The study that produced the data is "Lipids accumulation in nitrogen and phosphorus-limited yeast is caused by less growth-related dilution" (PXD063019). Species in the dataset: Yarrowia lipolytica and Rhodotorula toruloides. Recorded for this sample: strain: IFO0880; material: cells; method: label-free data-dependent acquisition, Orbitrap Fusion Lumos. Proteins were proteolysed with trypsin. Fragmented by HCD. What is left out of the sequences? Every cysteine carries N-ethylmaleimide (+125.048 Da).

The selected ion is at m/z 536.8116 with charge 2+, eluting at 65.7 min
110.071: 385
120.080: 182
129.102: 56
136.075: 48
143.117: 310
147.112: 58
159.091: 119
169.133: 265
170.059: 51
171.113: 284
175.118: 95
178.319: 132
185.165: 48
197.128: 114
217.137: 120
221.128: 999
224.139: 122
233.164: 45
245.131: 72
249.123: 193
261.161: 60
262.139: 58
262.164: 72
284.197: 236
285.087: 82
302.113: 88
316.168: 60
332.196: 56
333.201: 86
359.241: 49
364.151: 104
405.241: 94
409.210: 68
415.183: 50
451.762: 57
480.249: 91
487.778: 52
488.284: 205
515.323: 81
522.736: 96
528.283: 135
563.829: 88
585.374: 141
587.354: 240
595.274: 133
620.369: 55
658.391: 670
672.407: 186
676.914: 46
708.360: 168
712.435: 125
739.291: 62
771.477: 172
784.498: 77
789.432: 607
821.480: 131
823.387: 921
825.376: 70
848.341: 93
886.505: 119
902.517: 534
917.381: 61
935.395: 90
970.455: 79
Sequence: AVLMAVEALR
Estimated probability: 0.99
Mods: none | Mass error: -2.2 ppm | Share of listed intensity explained: 32% | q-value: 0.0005 | Measured neutral mass: 1071.609 Da | Stretches of unproven order: A1-V2, A8-L9
Explained peaks: 658.391 y6+, 789.432 y7+, 902.517 y8+, 143.117 a2+, 171.113 b2+, 587.354 y5+, 284.197 b3+, 488.284 y4+, 175.118 y1+, 316.168 internal-LMA, 451.762 y8++, 359.241 y3+
Likely also present: TFDLDAFDK (2+), giving 147.112 y1+, 249.123 b2+, 262.139 y2+, 364.151 b3+, 409.210 y3+, 480.249 y4+, 595.274 y5+, 708.360 y6+, 823.387 y7+, 970.455 y8+